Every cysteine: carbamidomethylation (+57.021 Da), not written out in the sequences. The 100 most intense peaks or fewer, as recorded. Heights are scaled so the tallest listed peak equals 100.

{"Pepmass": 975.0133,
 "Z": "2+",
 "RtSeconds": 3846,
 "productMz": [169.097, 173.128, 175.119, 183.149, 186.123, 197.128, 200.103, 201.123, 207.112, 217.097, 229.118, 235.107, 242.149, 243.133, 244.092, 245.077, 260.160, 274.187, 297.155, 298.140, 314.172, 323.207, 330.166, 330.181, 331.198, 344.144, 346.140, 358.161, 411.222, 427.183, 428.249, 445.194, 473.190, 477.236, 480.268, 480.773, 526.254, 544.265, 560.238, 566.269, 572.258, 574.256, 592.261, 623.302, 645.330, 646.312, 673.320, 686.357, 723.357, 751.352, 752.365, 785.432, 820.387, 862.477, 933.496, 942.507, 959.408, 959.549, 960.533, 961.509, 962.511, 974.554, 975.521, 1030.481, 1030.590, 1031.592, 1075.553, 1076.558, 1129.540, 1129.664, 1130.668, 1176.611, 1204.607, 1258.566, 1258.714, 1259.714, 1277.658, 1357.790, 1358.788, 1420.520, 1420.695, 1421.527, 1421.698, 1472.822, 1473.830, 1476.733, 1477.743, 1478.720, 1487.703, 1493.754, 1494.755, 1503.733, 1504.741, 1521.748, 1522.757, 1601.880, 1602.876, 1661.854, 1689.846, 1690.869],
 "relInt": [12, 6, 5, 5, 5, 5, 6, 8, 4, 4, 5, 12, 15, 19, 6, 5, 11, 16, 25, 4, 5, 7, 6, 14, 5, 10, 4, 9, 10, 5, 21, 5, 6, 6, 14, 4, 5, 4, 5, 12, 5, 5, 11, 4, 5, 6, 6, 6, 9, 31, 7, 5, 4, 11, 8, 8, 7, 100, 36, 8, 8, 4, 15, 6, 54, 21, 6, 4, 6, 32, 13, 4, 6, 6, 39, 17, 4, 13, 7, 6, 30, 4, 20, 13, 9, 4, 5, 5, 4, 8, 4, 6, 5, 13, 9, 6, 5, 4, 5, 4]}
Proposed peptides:
1) FSIEDVEVAPPKAYEVR (prob. 90%)
Molecular formula: C89H137N21O28 | Theoretical neutral mass: 1947.9942 Da | Bond coverage: 7 of 16 | Source protein: All-trans-retinol dehydrogenase [NAD(+)] ADH1B (ADH1B, P00325) | Position in protein: 22-38 | Neutral mass: 1948.012 Da | Order not shown by the fragments: F1-S2, I3-E4, V6-A9, P11-E15
Peak assignments:
y1 175.119
y2 274.187
y7 862.477
y8++ 480.268
b2 235.107
b4 477.236
b5 592.261
y8-NH3 942.507
b2-H2O 217.097
b3-H2O 330.181
b5-H2O 574.256
b6-H2O 673.320
a2 207.112
internal PPK 323.207
internal SIE 330.166
internal EDV 344.144
internal IED 358.161
internal SIED 445.194
internal EDVE 473.190
y8++ M+1 480.773

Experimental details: Sample organism: Homo sapiens. The sample: clinical group: histologically normal; time: fetal; material: gut; extract: basic reversed-phase peptide fractionation; method: basic reversed-phase fractionation, LTQ Orbitrap Elite; fraction: 10. Fragmentation | HCD.